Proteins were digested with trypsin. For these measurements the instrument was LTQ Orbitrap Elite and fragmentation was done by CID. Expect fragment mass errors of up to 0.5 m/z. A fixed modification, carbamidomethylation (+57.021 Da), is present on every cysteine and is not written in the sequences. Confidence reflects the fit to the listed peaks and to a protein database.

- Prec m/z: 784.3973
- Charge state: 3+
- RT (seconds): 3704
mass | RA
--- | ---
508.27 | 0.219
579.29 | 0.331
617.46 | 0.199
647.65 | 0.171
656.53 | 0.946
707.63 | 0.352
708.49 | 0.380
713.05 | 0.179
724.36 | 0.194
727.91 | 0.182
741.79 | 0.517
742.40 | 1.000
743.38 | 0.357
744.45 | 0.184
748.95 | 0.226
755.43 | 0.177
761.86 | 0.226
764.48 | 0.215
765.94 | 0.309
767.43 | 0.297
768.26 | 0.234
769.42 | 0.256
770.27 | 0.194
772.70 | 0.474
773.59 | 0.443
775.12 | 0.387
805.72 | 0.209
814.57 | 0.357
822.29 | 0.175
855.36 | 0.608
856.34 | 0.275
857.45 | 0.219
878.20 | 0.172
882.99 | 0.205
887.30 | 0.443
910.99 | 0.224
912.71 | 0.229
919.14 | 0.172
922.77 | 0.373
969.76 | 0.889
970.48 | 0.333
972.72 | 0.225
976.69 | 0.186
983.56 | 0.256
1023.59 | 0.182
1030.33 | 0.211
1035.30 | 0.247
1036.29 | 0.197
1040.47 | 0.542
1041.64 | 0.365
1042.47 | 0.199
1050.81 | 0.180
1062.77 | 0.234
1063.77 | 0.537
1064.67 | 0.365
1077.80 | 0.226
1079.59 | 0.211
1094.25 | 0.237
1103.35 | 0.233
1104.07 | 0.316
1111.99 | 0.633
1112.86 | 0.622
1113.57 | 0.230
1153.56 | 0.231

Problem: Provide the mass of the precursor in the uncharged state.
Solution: 2350.170 Da, which is the difference m/z − 1.00728 multiplied by 3.

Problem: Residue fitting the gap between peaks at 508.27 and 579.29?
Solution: Delta = 71.02; match: alanine (A) (residue mass 71.04).

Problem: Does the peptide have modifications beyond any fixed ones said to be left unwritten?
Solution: No modification to report.

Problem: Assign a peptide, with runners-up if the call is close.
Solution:
1) KPGMPNVSNDLSQKLYATMEK (confident, 99%)

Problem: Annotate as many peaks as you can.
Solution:
508.27	y4
579.29	y5
742.40	y6
855.36	y7
983.56	y8
656.53	y11^2+
814.57	y14^2+
969.76	y17^2+
1035.30	y18^2+
1063.77	y19^2+
1111.99	y20^2+
724.36	b7
1040.47	b10
1153.56	b11
748.95	b14^2+
887.30	b16^2+
922.77	b17^2+
1103.35	b20^2+ or y20-H2O^2+
743.38	y6 iso1
856.34	y7 iso1
1041.64	b10 iso1

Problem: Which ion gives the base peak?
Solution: The m/z 742.40 peak is y6, meaning the last 6 residues (YATMEK), charge 1+.

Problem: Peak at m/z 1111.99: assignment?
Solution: Peak at m/z 1111.99, assigned y20^2+: the last 20 residues (PGMPNVSNDLSQKLYATMEK), charge 2+.

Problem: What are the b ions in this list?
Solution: b7, b10, b11, b14, b16 and b17.